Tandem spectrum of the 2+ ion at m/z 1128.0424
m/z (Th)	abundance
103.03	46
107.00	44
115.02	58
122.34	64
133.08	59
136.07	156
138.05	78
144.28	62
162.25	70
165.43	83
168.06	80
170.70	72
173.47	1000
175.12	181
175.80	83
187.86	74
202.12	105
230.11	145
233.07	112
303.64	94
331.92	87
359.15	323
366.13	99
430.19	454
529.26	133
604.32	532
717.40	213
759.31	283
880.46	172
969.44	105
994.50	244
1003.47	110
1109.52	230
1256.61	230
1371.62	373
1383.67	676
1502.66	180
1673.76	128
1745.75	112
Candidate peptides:
1) (cam)-TAEAVDDIPFGITSDDAVFSK (about even, 40%)
Peak assignments: y13 1383.67; b4 430.19; b3 359.15; b7 759.31; b2 230.11; b5 529.26; b9 969.44; a2 202.12

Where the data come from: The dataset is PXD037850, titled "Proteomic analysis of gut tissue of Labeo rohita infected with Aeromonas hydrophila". Sample species: Labeo rohita. Sample details: material: intestine tissue; treatment: vehicle (PBS injection); time: 48 hours post infection. The digesting enzyme was trypsin. Recorded with HCD fragmentation (instrument: Orbitrap Fusion).